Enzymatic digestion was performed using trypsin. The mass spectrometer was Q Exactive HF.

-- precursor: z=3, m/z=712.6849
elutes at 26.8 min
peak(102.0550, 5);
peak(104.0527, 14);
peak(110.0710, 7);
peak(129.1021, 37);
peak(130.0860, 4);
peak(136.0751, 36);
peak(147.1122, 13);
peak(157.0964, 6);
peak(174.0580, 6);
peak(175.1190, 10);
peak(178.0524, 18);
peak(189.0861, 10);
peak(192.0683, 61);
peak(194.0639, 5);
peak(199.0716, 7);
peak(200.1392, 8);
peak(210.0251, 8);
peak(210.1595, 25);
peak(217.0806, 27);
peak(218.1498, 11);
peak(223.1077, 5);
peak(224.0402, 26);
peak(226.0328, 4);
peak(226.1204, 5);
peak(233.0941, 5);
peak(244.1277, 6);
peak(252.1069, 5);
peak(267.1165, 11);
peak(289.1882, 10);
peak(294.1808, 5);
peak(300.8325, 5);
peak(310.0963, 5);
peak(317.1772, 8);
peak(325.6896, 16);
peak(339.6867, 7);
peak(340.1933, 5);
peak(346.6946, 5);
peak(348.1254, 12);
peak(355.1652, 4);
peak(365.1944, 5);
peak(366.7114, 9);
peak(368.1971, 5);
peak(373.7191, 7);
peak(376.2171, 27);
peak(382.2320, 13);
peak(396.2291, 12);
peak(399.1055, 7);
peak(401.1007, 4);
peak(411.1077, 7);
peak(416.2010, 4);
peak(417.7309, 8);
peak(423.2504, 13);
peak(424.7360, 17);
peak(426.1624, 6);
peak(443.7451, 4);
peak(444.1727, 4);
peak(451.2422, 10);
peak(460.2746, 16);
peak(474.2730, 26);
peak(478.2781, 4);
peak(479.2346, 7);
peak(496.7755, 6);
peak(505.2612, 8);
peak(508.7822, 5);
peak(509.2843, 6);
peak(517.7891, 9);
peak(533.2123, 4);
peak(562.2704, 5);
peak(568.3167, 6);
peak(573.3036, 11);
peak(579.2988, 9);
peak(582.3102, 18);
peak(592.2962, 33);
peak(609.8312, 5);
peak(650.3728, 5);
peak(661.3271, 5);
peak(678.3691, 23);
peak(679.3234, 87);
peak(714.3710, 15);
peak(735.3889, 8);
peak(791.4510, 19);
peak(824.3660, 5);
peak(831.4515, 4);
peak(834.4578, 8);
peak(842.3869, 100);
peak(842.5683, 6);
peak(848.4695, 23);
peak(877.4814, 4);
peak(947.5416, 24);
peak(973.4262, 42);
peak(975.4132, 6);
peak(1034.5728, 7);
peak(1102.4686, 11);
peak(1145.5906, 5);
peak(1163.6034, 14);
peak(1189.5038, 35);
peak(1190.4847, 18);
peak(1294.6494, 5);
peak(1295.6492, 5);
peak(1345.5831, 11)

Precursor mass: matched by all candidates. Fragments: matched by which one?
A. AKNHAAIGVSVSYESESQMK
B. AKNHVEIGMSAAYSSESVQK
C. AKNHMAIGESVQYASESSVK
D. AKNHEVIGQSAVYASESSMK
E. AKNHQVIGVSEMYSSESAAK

E, AKNHQVIGVSEMYSSESAAK. Matching b and y ions: 7 for A, 4 for B, 4 for C, 4 for D and 29 for E.

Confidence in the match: 0.99
Labelled peaks:
147.1122 → y1 +K
218.1498 → y2 +A
289.1882 → y3 +A
376.2171 → y4 +S
505.2612 → y5 +E
592.2962 → y6 +S
679.3234 → y7 +S
842.3869 → y8 +Y
973.4262 → y9 +M
1102.4686 → y10 +E
1189.5038 → y11 +S
1345.5831 → y13 +GV
200.1392 → b2 +AK
451.2422 → b4 +NH
226.1204 → b4^2
579.2988 → b5 +Q
678.3691 → b6 +V
339.6867 → b6^2
791.4510 → b7 +I
396.2291 → b7^2
848.4695 → b8 +G
424.7360 → b8^2
947.5416 → b9 +V
474.2730 → b9^2
1034.5728 → b10 +S
517.7891 → b10^2
1163.6034 → b11 +E
582.3102 → b11^2
1294.6494 → b12 +M
129.1021 → y1-18
130.0860 → y1-17
244.1277 → y5-18^2
824.3660 → y8-18
562.2704 → b5-17
831.4515 → b8-17
508.7822 → b10-18^2
1145.5906 → b11-18
573.3036 → b11-18^2
650.3728 → a6
157.0964 → internal-GV
189.0861 → internal-SE-28
199.0716 → internal-SE-18
217.0806 → internal-SE
252.1069 → internal-NH
365.1944 → internal-HQV
478.2781 → internal-HQVI
479.2346 → internal-NHQV
102.0550 → Imm-E
104.0527 → Imm-M
110.0710 → Imm-H
136.0751 → Imm-Y
509.2843 → b10-18^2 M+1
1295.6492 → b12 M+1